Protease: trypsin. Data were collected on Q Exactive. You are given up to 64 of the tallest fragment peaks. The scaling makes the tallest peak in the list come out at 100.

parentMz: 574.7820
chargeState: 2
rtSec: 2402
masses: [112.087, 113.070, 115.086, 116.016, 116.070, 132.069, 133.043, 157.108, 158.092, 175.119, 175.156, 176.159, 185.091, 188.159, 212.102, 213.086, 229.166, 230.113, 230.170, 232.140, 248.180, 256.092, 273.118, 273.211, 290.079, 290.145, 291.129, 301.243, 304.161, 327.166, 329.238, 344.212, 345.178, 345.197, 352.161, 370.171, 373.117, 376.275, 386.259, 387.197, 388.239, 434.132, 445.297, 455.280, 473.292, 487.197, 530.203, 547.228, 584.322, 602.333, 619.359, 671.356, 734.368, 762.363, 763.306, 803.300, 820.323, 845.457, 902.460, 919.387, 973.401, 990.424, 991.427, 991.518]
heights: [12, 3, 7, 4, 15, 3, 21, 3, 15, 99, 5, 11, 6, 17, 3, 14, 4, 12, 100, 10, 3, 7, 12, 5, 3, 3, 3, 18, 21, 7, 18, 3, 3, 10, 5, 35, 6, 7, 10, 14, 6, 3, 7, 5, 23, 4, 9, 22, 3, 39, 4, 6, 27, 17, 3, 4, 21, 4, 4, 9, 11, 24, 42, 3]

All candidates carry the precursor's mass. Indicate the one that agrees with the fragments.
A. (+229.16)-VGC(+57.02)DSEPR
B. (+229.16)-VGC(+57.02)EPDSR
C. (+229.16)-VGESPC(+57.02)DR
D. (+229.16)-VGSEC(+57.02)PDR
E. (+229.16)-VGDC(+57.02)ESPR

Option: D; peptide: (+229.16)-VGSEC(+57.02)PDR.

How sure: very high, 99%
Peak labels: 112.087 R-NH3 immonium, 133.043 C(cam) immonium, 157.108 y1-H2O, 158.092 y1-NH3, 175.119 y1, 185.091 int(PD-CO), 213.086 int(PD), 230.170 intact tag, 273.118 y2-NH3, 290.079 int(EC(+57.02)), 290.145 y2, 301.243 a1, 329.238 b1, 370.171 y3-NH3, 373.117 int(C(+57.02)PD), 386.259 b2, 387.197 y3, 434.132 int(GSEC(+57.02)), 445.297 a3, 455.280 b3-H2O, 473.292 b3, 530.203 y4-NH3, 547.228 y4, 584.322 b4-H2O, 602.333 b4, 734.368 a5, 762.363 b5, 763.306 y6, 803.300 y7-NH3, 820.323 y7